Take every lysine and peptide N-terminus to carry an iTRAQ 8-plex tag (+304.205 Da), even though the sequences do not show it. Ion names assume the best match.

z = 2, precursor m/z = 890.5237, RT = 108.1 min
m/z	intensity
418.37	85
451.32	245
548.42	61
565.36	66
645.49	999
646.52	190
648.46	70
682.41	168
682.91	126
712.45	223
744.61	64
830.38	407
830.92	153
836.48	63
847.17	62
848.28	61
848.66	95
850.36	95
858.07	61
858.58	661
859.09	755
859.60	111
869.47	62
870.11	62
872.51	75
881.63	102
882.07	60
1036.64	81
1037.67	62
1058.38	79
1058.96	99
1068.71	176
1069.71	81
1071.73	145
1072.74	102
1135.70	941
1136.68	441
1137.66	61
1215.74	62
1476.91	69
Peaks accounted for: 451.32 -> y1+ +K | 548.42 -> y2+ +P | 645.49 -> y3+ +P | 744.61 -> y4+ +V | 1068.71 -> y7+ +PNL | 418.37 -> b1+ +L | 565.36 -> b2+ +F | 712.45 -> b3+ +M[Oxidation] | 1036.64 -> b6+ +PNL | 1135.70 -> b7+ +V | 881.63 -> precursor-H2O++ | 646.52 -> y3+ iso1 | 1037.67 -> b6+ iso1 | 1069.71 -> y7+ iso1 | 1136.68 -> b7+ iso1
First choice: LFM[Oxidation]PNLVPPK, almost certain, 99%
Chemical formula: C70[13C]14H138N18[15N]2O19S | Calculated mass: 1779.0578 Da | Bonds covered: 7 of 9 | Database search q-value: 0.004 | Protein: Troponin T, cardiac muscle (Tnnt2, P50753) | Location: 81-90 | Species: Rattus norvegicus | Neutral mass: 1779.033 Da | Order not shown by the fragments: P4-L6

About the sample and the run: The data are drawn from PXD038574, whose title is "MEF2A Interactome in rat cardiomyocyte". Sample origin: Rattus norvegicus. Sample conditions: strain: Sprague Dawley; material: primary neonatal cardiomyocytes; treatment: anti-Flag immunoprecipitation; medium: DMEM/F12 with 10% fetal bovine serum; mixed conditions: 3 Flag-MEF2A transfected and 3 non-transfected control IPs. For digestion, trypsin was used. The fragmentation method was CID, and the measurements were made on Orbitrap Fusion. Fragment tolerance: 0.5 m/z.